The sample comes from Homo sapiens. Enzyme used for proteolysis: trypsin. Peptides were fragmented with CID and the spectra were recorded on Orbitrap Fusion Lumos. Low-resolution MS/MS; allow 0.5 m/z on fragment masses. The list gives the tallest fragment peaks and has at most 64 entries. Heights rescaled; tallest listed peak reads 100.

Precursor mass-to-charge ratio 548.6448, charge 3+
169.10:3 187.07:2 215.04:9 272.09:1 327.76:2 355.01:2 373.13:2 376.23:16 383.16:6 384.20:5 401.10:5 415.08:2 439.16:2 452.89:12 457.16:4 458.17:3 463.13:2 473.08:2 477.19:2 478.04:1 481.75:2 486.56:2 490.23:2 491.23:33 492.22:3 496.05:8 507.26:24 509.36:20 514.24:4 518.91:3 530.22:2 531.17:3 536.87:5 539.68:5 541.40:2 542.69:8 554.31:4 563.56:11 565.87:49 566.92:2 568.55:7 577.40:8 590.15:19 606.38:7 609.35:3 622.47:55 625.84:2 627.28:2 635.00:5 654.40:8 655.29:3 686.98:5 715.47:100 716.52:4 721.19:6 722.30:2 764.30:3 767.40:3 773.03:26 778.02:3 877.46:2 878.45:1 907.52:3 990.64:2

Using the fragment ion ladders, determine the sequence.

The neutral mass of the precursor (m/z 548.6448, 3+) is 1642.913 Da.

y series from the C-terminal end, starting value H2O + H+ (19.018):
y1 376.23: +357.21 = K(+229.16)
y2 491.23: +115.00 = D
y3 654.40: +163.17 = Y
y4 767.40: +113.00 = L/I
From the last y ion up to MH+: 876.52 = an unresolved gap

In the b series, reading runs from the N-terminus and begins at a proton (1.007):
b2 215.04: +214.03 = possibly D + V, or L/I + T
b3 272.09: +57.05 = G
b4 401.10: +129.01 = E
b5 514.24: +113.14 = L/I
b6 627.28: +113.04 = L/I
b8 877.46: +250.18 = possibly H + L/I, or S + Y
b9 990.64: +113.18 = L/I
Gap between the last b ion and the whole peptide (MH+, less water): 635.27 = an unresolved gap

What the steps support is <214.03>GELL<250.18>LYDK(+229.16); they leave the rest open. Mass does not tell L from I, so L stands for either.

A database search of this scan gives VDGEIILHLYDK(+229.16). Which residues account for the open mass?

The gap of 214.03 is VD, calculated 214.095.
The gap of 250.18 is LH, calculated 250.143.
Calculated mass 1642.913 Da; observed 1642.913 Da.

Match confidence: very strong
Peak identities:
- a2, 187.07
- b2, 215.04
- b3, 272.09
- y3++, 327.76
- y1, 376.23
- b4-H2O, 383.16
- b4, 401.10
- b8++, 439.16
- y5++, 452.89
- y2, 491.23
- y2 iso1, 492.22
- b9++, 496.05
- y6++, 509.36
- b5, 514.24
- p-H2O+++, 542.69
- y7++, 565.87
- b10++, 577.40
- y8++, 622.47
- b6, 627.28
- b11++, 635.00
- y3, 654.40
- y3 iso1, 655.29
- y9++, 686.98
- y10++, 715.47
- y4, 767.40
- y11++, 773.03
- b8, 877.46
- b8 iso1, 878.45
- b9, 990.64